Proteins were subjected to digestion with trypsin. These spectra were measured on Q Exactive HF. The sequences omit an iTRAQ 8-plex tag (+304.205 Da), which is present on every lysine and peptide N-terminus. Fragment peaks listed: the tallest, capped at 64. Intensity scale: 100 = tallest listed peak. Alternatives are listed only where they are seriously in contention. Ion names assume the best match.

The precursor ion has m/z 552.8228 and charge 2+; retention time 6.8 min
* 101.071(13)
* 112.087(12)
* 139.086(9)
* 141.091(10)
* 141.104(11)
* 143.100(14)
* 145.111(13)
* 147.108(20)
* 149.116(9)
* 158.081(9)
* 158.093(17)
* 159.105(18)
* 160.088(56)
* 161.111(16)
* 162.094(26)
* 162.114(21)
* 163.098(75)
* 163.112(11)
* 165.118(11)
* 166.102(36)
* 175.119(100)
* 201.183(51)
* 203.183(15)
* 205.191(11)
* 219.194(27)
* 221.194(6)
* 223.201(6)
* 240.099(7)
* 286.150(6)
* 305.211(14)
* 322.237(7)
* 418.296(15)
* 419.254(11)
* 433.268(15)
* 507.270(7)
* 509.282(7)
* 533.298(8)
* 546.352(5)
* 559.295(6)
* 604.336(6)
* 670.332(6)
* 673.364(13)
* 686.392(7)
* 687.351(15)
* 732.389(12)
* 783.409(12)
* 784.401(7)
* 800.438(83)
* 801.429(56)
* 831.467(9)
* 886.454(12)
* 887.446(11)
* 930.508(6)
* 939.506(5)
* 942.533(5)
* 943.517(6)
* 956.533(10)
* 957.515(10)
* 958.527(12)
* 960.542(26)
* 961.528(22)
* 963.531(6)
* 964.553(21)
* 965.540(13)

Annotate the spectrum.
175.119 is y1 | 686.392 is y6 | 419.254 is b1 | 533.298 is b2 | 604.336 is b3 | 732.389 is b4 | 831.467 is b5 | 158.093 is y1-NH3 | 101.071 is Imm-Q | 112.087 is Imm-R-NH3 | 305.211 is whole tag

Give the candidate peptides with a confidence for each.
NNAQVVR
Assignment confidence: 99%

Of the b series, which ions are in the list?
b1, b2, b3, b4 and b5.

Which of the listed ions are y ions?
y1 and y6.